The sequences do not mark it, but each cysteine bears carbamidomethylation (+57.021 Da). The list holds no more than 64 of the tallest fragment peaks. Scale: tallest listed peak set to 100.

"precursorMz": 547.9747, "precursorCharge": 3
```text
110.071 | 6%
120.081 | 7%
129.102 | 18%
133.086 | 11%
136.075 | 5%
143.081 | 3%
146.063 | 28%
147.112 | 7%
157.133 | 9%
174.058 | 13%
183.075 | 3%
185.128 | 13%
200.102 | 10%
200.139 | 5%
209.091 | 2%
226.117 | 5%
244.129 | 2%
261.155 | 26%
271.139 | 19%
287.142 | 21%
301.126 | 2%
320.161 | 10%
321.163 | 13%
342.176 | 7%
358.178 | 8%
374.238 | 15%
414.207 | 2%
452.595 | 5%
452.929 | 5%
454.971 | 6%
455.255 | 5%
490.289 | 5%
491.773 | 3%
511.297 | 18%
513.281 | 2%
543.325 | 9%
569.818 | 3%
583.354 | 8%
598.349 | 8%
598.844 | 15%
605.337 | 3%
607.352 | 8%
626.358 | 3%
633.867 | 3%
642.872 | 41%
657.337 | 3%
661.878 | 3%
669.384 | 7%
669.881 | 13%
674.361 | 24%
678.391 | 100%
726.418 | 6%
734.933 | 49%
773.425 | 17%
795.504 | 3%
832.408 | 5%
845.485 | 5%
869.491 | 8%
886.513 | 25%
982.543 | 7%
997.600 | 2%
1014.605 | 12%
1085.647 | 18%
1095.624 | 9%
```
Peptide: [Acetyl]-MIAAQAKLVYHLNK
ID confidence: 99%
Molecular formula: C75H124N20O19S
Calculated monoisotopic mass: 1640.9072 Da
Matched intensity: 82%
Protein: Putative nucleotidyltransferase MAB21L1 (MAB21L1, Q13394)
Observed mass: 1640.902 Da
Residues whose order the peaks leave open: none
Peaks accounted for:
```text
110.071 | 6% (Imm-H)
120.081 | 7% (?)
129.102 | 18% (y1-H2O)
133.086 | 11% (?)
136.075 | 5% (Imm-Y)
143.081 | 3% (internal-AA)
146.063 | 28% (a1)
147.112 | 7% (y1)
157.133 | 9% (internal-IA-CO)
174.058 | 13% (b1)
183.075 | 3% (?)
185.128 | 13% (internal-IA)
200.102 | 10% (internal-AQ)
200.139 | 5% (internal-AK)
209.091 | 2% (?)
226.117 | 5% (?)
244.129 | 2% (y2-NH3)
261.155 | 26% (y2)
271.139 | 19% (internal-AAQ)
287.142 | 21% (b2)
301.126 | 2% (internal-YH)
320.161 | 10% (?)
321.163 | 13% (?)
342.176 | 7% (internal-AAQA)
358.178 | 8% (b3)
374.238 | 15% (y3)
414.207 | 2% (?)
452.595 | 5% (y12+++)
452.929 | 5% (y12+++ iso1)
454.971 | 6% (?)
455.255 | 5% (?)
490.289 | 5% (y13+++)
491.773 | 3% (?)
511.297 | 18% (y4)
513.281 | 2% (internal-LVYH)
543.325 | 9% (y9++)
569.818 | 3% (?)
583.354 | 8% (?)
598.349 | 8% (?)
598.844 | 15% (y10-NH3++)
605.337 | 3% (?)
607.352 | 8% (y10++)
626.358 | 3% (?)
633.867 | 3% (?)
642.872 | 41% (y11++)
657.337 | 3% (y5-NH3)
661.878 | 3% (?)
669.384 | 7% (?)
669.881 | 13% (y12-NH3++)
674.361 | 24% (y5)
678.391 | 100% (y12++)
726.418 | 6% (y13-NH3++)
734.933 | 49% (y13++)
773.425 | 17% (y6)
795.504 | 3% (?)
832.408 | 5% (?)
845.485 | 5% (?)
869.491 | 8% (b8)
886.513 | 25% (y7)
982.543 | 7% (?)
997.600 | 2% (?)
1014.605 | 12% (y8)
1085.647 | 18% (y9)
1095.624 | 9% (?)
```

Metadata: Species of origin: Homo sapiens. Digested with trypsin. Ion dissociation was performed by HCD.